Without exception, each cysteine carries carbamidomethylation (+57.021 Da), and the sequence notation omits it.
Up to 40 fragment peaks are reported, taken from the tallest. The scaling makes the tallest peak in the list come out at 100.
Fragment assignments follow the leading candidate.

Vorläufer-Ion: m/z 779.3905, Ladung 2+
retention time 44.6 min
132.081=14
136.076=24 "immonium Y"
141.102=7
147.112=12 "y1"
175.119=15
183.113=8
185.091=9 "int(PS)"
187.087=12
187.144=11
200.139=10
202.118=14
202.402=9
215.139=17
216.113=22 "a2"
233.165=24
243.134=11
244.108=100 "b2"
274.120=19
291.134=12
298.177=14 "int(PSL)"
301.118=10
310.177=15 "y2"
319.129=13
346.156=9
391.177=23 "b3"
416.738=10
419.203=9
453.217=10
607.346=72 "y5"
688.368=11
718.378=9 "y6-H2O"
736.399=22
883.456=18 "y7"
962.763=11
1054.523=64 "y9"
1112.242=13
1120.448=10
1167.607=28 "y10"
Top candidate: GWFIGNFEPSLYK (99%)
Elemental formula: C77H104N16O19 | Precursor mass error: +0.1 ppm | Matched intensity: 57% | Bond coverage: 7 of 12 | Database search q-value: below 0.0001 | Precursor neutral mass: 1556.766 Da | Order not fixed by the main ion series: G1-W2, G5-N6, F7-E8, P9-L11

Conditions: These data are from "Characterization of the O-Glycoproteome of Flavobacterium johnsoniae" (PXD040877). Sample organism: Flavobacterium johnsoniae UW101. Proteolytic enzyme: trypsin. The instrument in this experiment was Orbitrap Fusion Lumos.